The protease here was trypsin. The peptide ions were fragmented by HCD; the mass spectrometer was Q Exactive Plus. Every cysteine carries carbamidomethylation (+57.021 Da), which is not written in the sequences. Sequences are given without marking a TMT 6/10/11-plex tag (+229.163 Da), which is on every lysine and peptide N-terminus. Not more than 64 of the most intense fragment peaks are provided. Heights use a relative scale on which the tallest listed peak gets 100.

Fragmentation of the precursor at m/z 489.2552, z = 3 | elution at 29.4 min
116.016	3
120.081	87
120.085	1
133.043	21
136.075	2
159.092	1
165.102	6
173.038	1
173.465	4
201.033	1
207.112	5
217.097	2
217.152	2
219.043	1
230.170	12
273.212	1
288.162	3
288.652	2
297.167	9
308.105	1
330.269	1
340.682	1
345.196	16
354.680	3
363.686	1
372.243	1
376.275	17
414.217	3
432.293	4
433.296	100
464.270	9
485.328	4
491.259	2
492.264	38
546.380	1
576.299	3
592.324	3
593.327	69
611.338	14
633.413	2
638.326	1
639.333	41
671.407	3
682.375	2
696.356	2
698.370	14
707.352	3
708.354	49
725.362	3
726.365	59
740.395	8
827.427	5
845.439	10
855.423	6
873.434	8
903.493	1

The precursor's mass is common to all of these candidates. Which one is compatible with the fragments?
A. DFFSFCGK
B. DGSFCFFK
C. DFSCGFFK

A, DFFSFCGK.

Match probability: 0.99
Fragment ions: y1 = 376.275 | y2 = 433.296 | y2++ = 217.152 | y3 = 593.327 | y3++ = 297.167 | y4 = 740.395 | y5 = 827.427 | y5++ = 414.217 | b1 = 345.196 | b2 = 492.264 | b3 = 639.333 | b4 = 726.365 | b5 = 873.434 | y3-NH3 = 576.299 | y3-NH3++ = 288.652 | b4-H2O = 708.354 | b5-H2O = 855.423 | a2 = 464.270 | a3 = 611.338 | a4 = 698.370 | a5 = 845.439 | int. FC = 308.105 | imm. F = 120.081 | imm. C(cam) = 133.043 | tag ion = 230.170